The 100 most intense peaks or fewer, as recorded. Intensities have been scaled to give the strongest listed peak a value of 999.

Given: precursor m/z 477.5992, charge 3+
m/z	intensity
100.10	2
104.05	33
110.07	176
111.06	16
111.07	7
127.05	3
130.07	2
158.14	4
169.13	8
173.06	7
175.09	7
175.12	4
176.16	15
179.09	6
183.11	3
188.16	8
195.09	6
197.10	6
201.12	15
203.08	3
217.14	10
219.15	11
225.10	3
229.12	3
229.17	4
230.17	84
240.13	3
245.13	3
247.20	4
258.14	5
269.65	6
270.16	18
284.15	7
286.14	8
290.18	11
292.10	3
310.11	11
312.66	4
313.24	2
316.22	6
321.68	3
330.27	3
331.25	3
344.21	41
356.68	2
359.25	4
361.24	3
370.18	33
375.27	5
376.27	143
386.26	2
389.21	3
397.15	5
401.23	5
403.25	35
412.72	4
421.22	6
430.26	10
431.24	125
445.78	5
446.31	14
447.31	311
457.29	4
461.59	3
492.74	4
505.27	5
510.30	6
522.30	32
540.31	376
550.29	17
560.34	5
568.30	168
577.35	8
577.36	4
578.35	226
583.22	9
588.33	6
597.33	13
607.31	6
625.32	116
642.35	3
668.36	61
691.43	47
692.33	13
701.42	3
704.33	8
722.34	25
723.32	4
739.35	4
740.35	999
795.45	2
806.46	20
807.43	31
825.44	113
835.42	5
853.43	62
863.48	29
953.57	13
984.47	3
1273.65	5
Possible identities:
1. [TMT6plex]-NSHGDIMAK[TMT6plex] | 0.99
Formula: C55[13C]8H105N15[15N]2O18S; Theoretical neutral mass: 1429.7753 Da; Matched intensity: 88%; Cleavages seen: 8 of 8; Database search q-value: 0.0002; From protein: carbonic anhydrase (NEMVEDRAFT_v1g107048, A7S762); Organism: Nematostella vectensis; Neutral mass: 1429.776 Da
Fragment matches: 376.27 = y1, 447.31 = y2, 578.35 = y3, 691.43 = y4, 806.46 = y5, 863.48 = y6, 344.21 = b1, 431.24 = b2, 568.30 = b3, 625.32 = b4, 740.35 = b5, 853.43 = b6, 984.47 = b7, 492.74 = b7++, 359.25 = y1-NH3, 560.34 = y3-H2O, 550.29 = b3-H2O, 607.31 = b4-H2O, 722.34 = b5-H2O, 723.32 = b5-NH3, 835.42 = b6-H2O, 316.22 = a1, 403.25 = a2, 540.31 = a3, 597.33 = a4, 825.44 = a6, 173.06 = internal GD, 175.09 = internal MA-CO, 195.09 = internal HG, 197.10 = internal SH-CO, 201.12 = internal DI-CO, 203.08 = internal MA, 217.14 = internal IM-CO, 225.10 = internal SH, 229.12 = internal DI, 245.13 = internal IM, 286.14 = internal GDI, 310.11 = internal HGD, 397.15 = internal SHGD, 104.05 = M immonium, 110.07 = H immonium, 230.17 = cleaved tag, 111.07 = H immonium M+1

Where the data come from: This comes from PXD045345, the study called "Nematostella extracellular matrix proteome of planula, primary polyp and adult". Material from Nematostella vectensis was analysed. Mesoglea decellularized with N-lauryl-sarcosinate and water washes; proteins solubilized in 1 M DTT at 90 °C, TCA precipitated, SP3 trypsin digestion, TMT10plex labelling pooled as TMT9plex, offline high pH RP fractionation, LC-MS/MS on Q Exactive. Conditions of this sample: material: decellularized mesoglea (extracellular matrix). The protease used was trypsin. Instrument | Q Exactive.